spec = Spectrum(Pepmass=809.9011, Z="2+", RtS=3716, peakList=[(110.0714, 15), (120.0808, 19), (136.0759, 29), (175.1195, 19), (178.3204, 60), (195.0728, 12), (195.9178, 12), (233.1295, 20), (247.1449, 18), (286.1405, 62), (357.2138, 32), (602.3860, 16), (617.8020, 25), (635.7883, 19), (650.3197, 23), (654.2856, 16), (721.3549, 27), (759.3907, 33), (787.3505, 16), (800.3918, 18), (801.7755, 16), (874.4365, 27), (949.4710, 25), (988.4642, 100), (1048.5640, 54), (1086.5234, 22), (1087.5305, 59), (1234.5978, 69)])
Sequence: LGDVFVNDAFGTAHR (good)
Molecular formula: C72H107N21O22; Precursor mass error: -1.4 ppm; Matched intensity: 49%; Bonds covered: 6 of 14; Neutral mass: 1617.788 Da; Order not shown by the fragments: L1-D3, N7-D8, A9-H14
Marked peaks:
mz,ion
988.4642,y9
1234.5978,y11
286.1405,b3
1087.5305,y10
759.3907,y7
617.8020,y11++
120.0808,imm(F)
175.1195,y1
247.1449,internal-VF
110.0714,imm(H)

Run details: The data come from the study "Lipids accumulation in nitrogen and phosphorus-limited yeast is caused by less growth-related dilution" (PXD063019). The study's record names Yarrowia lipolytica and Rhodotorula toruloides. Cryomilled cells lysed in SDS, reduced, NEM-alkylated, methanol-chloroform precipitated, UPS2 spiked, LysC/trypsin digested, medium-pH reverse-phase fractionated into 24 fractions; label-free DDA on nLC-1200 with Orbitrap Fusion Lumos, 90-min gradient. Experimental condition: strain: IFO0880; material: cells; method: label-free data-dependent acquisition, Orbitrap Fusion Lumos. The proteins had been digested by trypsin. Fragmentation | HCD.